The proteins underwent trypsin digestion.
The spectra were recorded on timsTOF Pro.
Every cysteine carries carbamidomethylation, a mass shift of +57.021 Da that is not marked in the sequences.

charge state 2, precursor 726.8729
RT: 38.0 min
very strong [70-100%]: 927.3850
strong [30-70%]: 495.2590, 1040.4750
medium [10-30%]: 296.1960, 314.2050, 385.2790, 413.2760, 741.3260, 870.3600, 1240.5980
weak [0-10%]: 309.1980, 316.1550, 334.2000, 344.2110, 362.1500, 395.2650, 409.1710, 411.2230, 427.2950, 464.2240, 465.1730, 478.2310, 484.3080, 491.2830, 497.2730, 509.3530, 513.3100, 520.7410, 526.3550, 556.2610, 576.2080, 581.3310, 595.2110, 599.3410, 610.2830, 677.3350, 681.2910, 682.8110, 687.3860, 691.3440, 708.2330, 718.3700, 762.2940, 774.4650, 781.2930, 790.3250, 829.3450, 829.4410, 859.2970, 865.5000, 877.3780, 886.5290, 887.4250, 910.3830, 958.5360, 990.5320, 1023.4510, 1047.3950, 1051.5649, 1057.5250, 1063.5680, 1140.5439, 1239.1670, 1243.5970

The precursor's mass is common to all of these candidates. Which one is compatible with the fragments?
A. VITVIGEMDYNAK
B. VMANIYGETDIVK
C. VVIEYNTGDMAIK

A fits best.

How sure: high, 99%
Peaks accounted for:
b3-18 296.1960
b3 314.2050
a4 385.2790
b4-18 395.2650
b4 413.2760
int. ITVI 427.2950
y4-17 478.2310
y4 495.2590
y9^2 520.7410
b5 526.3550
y5 610.2830
y12^2 677.3350
p-17^2 718.3700
y6 741.3260
y7 870.3600
y8 927.3850
y9-17 1023.4510
y9 1040.4750
y11 1240.5980